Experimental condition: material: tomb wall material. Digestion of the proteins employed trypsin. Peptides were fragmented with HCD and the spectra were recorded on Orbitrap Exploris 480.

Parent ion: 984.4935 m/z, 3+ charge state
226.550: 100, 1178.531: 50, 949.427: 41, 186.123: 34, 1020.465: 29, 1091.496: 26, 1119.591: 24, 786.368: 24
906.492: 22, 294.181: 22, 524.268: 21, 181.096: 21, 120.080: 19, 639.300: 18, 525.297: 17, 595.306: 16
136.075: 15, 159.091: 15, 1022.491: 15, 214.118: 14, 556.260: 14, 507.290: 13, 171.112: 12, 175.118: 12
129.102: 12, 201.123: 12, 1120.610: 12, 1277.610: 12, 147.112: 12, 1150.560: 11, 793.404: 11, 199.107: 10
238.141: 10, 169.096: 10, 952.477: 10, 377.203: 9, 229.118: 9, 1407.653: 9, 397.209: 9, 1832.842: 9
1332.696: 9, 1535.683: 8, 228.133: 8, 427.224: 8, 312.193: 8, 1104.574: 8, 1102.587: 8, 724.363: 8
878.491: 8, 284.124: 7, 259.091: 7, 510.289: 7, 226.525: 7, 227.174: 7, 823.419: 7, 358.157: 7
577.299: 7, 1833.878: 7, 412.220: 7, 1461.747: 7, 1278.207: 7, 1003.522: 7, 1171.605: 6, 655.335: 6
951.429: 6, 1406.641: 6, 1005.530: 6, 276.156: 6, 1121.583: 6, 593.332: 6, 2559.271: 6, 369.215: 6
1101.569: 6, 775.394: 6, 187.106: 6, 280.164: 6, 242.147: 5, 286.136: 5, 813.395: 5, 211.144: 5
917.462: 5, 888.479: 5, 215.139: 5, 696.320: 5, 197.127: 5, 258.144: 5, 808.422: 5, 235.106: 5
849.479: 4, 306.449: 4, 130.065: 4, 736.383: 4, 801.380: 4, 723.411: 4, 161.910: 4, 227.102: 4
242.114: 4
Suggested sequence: NVPTLPTPEGLPTVEEVSAAYFDFTEK
Confidence in the match: 0.99
Alternatives: -
Precursor mass error: +3.3 ppm
Share of listed intensity explained: 49%
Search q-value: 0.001
Neutral mass: 2950.459 Da
Interpreted peaks: 147.112 = y1, 276.156 = y2, 377.203 = y3, 524.268 = y4, 639.300 = y5, 786.368 = y6, 949.427 = y7, 1020.465 = y8, 1091.496 = y9, 1178.531 = y10, 1277.610 = y11, 1406.641 = y12, 1535.683 = y13, 1832.842 = y16, 214.118 = b2, 412.220 = b4, 525.297 = b5, 723.411 = b7, 1119.591 = b11, 129.102 = y1-H2O, 258.144 = y2-H2O, 507.290 = b5-H2O, 1102.587 = b11-NH3, 186.123 = a2, 284.124 = int(PEG), 294.181 = int(PTL-H2O), 312.193 = int(PTL), 358.157 = int(VEE), 397.209 = int(PEGL), 510.289 = int(PTLPT), 556.260 = int(PTVEE), 595.306 = int(PTPEGL), 120.080 = immonium F, 136.075 = immonium Y, 1407.653 = y12 isotope